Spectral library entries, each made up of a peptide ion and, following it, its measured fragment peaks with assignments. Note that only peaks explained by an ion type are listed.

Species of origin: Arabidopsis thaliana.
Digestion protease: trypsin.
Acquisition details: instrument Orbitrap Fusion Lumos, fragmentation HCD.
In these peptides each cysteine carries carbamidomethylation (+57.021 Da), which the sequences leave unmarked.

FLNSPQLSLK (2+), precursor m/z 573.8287
120.080: 72% = imm F | 129.102: 6% = y1-H2O+ | 147.113: 12% = y1+ | 173.128: 25% = int. LS-CO | 201.123: 9% = int. LS
202.081: 8% = int. NS | 233.165: 100% = a2+ | 261.160: 32% = b2+ | 347.231: 8% = y3+ | 375.205: 7% = b3+
426.235: 7% = int. SPQL | 460.313: 9% = y4+ | 685.427: 45% = y6+ | 772.463: 24% = y7+ | 869.480: 16% = y8-NH3+
886.503: 85% = y8+ | 999.580: 10% = y9+
Estimated probability: 99%